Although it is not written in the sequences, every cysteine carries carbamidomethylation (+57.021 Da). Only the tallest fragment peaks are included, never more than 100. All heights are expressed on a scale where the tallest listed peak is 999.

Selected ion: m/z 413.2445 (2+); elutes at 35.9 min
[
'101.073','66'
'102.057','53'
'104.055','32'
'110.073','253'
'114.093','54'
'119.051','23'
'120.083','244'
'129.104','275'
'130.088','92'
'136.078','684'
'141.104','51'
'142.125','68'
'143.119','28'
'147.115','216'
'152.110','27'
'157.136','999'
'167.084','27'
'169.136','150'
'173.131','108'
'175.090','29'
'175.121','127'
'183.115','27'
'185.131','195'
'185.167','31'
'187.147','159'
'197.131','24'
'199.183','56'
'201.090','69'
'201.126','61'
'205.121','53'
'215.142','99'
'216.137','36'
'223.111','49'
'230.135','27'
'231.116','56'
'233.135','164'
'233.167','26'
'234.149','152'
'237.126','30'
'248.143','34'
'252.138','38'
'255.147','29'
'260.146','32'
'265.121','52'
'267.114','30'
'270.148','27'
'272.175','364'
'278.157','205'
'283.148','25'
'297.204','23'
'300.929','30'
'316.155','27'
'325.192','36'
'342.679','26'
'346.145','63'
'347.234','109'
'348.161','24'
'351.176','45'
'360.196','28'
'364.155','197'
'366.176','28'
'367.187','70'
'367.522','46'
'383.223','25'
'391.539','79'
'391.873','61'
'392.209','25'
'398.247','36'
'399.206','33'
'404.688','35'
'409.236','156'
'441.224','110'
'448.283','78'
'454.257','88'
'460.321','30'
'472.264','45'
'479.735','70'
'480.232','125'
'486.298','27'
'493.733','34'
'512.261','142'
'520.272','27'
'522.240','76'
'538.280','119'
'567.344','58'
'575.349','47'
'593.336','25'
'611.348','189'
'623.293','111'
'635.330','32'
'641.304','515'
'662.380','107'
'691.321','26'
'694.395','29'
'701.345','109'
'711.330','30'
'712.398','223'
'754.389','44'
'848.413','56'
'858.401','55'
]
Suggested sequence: ITYTLSK, probability 99%
Mods: none; Monoisotopic mass: 824.4644 Da; Share of listed intensity explained: 25%; Bonds covered: 6 of 6; Species: Carnobacterium maltaromaticum
Matched peaks: 129.10 -> y1-H2O, 130.09 -> y1-NH3, 136.08 -> imm(Y), 147.12 -> y1, 187.15 -> a2, 197.13 -> b2-H2O, 215.14 -> b2, 216.14 -> y2-H2O, 234.15 -> y2, 347.23 -> y3, 360.20 -> b3-H2O, 448.28 -> y4, 593.34 -> y5-H2O, 611.35 -> y5, 694.40 -> y6-H2O, 712.40 -> y6
Probably co-isolated: M[+15.9949]IQFYEHPR, charge 3, m/z 412.87; its peaks: 175.12 -> y1, 272.18 -> y2, 409.24 -> y3, 538.28 -> y4, 701.35 -> y5, 848.41 -> y6

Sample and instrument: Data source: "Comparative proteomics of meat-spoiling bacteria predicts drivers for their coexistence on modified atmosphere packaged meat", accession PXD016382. Sample conditions: material: bacterial cells; medium: meat simulation medium; time: exponential growth phase. Enzyme: trypsin. Note that the data were acquired on Q Exactive HF-X with HCD fragmentation.